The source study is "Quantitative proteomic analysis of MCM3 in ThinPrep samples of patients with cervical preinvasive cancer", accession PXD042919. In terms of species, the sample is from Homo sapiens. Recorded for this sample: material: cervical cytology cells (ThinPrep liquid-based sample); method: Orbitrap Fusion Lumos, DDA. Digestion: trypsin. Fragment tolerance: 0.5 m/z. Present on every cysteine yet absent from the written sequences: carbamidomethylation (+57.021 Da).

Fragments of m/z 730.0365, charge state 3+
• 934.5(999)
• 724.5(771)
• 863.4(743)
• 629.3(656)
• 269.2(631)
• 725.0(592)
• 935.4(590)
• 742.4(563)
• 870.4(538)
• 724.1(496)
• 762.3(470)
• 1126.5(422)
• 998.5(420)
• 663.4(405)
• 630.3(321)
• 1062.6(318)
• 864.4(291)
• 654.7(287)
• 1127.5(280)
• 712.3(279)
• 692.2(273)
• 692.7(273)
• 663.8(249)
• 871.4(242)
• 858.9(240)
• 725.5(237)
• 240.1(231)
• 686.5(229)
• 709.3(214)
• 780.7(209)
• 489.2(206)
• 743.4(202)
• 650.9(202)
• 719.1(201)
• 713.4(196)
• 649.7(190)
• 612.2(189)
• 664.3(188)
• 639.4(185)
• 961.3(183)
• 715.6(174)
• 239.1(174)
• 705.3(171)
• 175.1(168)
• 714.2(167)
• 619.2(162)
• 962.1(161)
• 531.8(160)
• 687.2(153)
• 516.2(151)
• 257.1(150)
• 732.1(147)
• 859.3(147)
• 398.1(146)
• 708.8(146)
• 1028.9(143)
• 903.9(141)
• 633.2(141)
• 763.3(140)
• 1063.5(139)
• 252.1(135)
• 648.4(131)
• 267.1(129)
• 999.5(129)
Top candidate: RVEEDIQQQKATGSEVSQR [secure]
PTMs: none; Elemental formula: C88H150N30O35; Precursor error: -0.1 ppm; Share of listed intensity explained: 51%; Bond coverage: 10 of 18; Protein match: Desmoplakin (DSP, P15924); Species: Homo sapiens; Order taken from the database: R1-D5, I6-Q7, S14-E15, V16-Q18
Ion assignments:
* 934.5 = y9
* 863.4 = y8
* 629.3 = b5
* 935.4 = y9+i
* 742.4 = b6 or b13^2
* 870.4 = b7
* 762.3 = y7
* 1126.5 = b9
* 998.5 = b8
* 663.4 = b11^2
* 630.3 = b5+i
* 1062.6 = y10
* 864.4 = y8+i
* 1127.5 = b9+i
* 871.4 = b7+i
* 780.7 = y14^2
* 489.2 = y4
* 650.9 = y12-H2O^2
* 612.2 = b5-NH3
* 239.1 = b2-NH3
* 705.3 = y6
* 175.1 = y1
* 531.8 = y10^2
* 763.3 = y7+i
* 1063.5 = y10+i
* 999.5 = b8+i